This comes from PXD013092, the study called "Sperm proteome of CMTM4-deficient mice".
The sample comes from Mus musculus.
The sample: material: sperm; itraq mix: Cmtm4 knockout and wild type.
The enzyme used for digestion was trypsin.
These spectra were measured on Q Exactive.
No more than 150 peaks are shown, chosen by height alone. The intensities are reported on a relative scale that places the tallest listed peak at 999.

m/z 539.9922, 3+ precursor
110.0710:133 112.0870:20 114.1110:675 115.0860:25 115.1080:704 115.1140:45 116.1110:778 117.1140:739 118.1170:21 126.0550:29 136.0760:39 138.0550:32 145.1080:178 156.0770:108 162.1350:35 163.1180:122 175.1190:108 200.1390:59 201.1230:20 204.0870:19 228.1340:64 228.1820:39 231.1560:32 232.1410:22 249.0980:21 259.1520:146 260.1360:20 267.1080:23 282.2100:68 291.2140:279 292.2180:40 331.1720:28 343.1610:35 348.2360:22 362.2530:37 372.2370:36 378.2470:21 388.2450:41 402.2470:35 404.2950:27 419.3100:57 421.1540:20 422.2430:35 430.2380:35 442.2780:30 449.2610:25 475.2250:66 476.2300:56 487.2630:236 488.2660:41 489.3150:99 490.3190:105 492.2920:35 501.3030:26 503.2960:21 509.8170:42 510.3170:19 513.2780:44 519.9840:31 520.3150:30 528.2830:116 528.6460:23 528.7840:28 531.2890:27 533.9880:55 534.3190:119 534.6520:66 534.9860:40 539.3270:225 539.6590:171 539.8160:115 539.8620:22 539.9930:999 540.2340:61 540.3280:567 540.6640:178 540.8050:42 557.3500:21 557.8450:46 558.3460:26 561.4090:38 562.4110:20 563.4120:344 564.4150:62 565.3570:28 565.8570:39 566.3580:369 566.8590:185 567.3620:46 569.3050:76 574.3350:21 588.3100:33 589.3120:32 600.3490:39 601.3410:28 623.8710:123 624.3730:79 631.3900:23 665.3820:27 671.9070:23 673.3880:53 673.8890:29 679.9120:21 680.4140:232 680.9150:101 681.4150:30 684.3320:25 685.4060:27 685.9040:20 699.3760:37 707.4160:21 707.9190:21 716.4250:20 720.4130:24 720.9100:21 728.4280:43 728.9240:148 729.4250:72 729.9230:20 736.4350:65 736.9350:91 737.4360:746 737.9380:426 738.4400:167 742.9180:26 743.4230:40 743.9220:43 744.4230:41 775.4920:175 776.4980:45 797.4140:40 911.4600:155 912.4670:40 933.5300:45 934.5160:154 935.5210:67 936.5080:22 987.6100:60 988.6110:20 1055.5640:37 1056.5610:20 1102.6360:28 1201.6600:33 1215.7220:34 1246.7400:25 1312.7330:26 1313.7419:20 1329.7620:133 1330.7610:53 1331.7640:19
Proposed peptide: [iTRAQ4plex]-NLDISRPDK[iTRAQ4plex]K[iTRAQ4plex] (99%)
Formula: C62[13C]9H124N19[15N]3O20 | Mass error: -1.7 ppm | Intensity explained: 58% | Source protein: Dolichyl-diphosphooligosaccharide--protein glycosyltransferase subunit STT3A (Stt3a, P46978) | Protein's organism: Mus musculus | Observed mass: 1616.955 Da | Order taken from the database: S5-R6, P7-D8
Peak identities: 112.0870 -> Imm-R-NH3 | 114.1110 -> reporter ion | 115.1080 -> reporter ion | 115.1140 -> reporter ion | 116.1110 -> reporter ion | 117.1140 -> reporter ion | 118.1170 -> reporter ion M+1 | 145.1080 -> cleaved tag | 231.1560 -> a1 | 259.1520 -> b1 | 282.2100 -> y2++ | 291.2140 -> y1 | 292.2180 -> y1 M+1 | 372.2370 -> b2 | 388.2450 -> y4++ | 422.2430 -> b6++ | 487.2630 -> b3 | 488.2660 -> b3 M+1 | 501.3030 -> y6-NH3++ | 509.8170 -> y6++ | 510.3170 -> y6++ M+1 | 528.2830 -> b8++ | 528.7840 -> b8++ M+1 | 533.9880 -> prec-H2O+++ | 534.3190 -> prec-NH3+++ | 534.6520 -> prec-NH3+++ M+1 | 534.9860 -> prec-NH3+++ M+2 | 539.9930 -> prec+++ | 540.3280 -> prec+++ M+1 | 540.6640 -> prec+++ M+2 | 557.3500 -> y7-H2O++ | 557.8450 -> y7-NH3++ | 558.3460 -> y7-NH3++ M+1 | 563.4120 -> y2 | 564.4150 -> y2 M+1 | 566.3580 -> y7++ | 566.8590 -> y7++ M+1 | 567.3620 -> y7++ M+2 | 600.3490 -> b4 | 623.8710 -> y8++ | 624.3730 -> y8++ M+1 | 671.9070 -> y9-NH3++ | 680.4140 -> y9++ | 680.9150 -> y9++ M+1 | 681.4150 -> y9++ M+2 | 775.4920 -> y4 | 776.4980 -> y4 M+1 | 1055.5640 -> b8 | 1056.5610 -> b8 M+1 | 1246.7400 -> y8